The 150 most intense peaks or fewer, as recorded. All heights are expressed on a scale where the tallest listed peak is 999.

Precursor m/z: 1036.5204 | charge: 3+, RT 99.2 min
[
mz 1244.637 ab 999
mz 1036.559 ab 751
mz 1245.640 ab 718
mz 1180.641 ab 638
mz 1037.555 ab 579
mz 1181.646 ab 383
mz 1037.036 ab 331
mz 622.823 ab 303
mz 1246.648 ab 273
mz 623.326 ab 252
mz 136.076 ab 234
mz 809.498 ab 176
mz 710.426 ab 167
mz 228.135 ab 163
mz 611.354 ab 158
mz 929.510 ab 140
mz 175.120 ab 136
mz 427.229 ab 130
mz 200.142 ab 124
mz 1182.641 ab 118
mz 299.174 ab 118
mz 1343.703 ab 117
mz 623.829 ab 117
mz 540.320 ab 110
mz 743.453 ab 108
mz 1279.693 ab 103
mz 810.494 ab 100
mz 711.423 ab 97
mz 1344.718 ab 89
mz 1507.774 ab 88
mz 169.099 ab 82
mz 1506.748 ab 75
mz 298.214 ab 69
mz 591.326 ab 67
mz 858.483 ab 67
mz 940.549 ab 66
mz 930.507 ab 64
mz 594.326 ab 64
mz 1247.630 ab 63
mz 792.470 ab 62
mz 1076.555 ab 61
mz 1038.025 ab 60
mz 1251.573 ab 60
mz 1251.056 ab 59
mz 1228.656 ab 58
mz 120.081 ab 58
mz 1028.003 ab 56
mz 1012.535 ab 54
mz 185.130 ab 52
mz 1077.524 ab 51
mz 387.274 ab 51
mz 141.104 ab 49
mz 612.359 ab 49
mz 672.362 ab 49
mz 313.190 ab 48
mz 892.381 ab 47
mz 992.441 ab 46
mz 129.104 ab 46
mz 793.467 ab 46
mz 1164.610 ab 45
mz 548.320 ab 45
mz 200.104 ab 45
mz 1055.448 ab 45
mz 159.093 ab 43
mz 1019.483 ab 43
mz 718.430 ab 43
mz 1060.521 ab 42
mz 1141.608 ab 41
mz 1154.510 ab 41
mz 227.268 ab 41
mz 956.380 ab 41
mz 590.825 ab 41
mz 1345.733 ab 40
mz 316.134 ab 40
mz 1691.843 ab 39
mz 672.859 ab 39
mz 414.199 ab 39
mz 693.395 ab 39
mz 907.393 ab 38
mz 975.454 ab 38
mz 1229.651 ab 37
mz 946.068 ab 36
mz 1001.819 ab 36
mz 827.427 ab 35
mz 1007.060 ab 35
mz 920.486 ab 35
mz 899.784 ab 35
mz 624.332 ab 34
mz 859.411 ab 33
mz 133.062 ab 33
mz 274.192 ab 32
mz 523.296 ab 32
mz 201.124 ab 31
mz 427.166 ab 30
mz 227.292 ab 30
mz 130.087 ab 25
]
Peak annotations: 175.120 y1, 274.192 y2, 387.274 y3, 743.453 y6, 858.483 y7, 929.510 y8, 1076.555 y9, 622.823 y11 2+, 1343.703 y12, 672.362 y12 2+, 1506.748 y13, 1691.843 y16, 228.135 b2, 299.174 b3, 427.229 b4, 540.320 b5, 611.354 b6, 710.426 b7, 809.498 b8, 940.549 b9, 1244.637 b12, 1180.641 y11-CH4SO, 590.825 y11-CH4SO 2+, 523.296 b5-NH3, 594.326 b6-NH3, 693.395 b7-NH3, 792.470 b8-NH3, 200.142 a2, 141.104 int PA-CO, 169.099 int PA, 185.130 int IA, 200.104 int AQ, 313.190 int IAQ, 316.134 int PAM(+15.99), 136.076 Imm-Y, 612.359 b6 isotope, 623.326 y11 2+ isotope, 623.829 y11 2+ 2nd isotope, 624.332 y11 2+ 3rd isotope, 672.859 y12 2+ isotope, 711.423 b7 isotope, 793.467 b8-NH3 isotope, 810.494 b8 isotope, 930.507 y8 isotope, 1181.646 y11-CH4SO isotope, 1182.641 y11-CH4SO 2nd isotope, 1245.640 b12 isotope, 1246.648 b12 2nd isotope
Best match: NIAQIAVVMGSC(+57.02)TAGGAYVPAM(+15.99)ADENIIVR, 99%
Molecular formula: C132H219N37O43S3
Monoisotopic mass: 3106.5250 Da
Precursor mass error: +4.6 ppm
Protein match: Methylcrotonoyl-CoA carboxylase beta chain, mitochondrial (MCCC2, Q9HCC0)
Species: Homo sapiens
Precursor neutral mass: 3106.539 Da
Order not fixed by the main ion series: N1-I2, G10-C12, T13-A14, G15-A17, P20-A21, E25-I27

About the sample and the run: The analysed material came from Homo sapiens. Sample details: material: RNA pull-down eluate; treatment: bait: biotinylated sense HILPS RNA. Cleavage enzyme: trypsin. These are HCD spectra acquired on Q Exactive.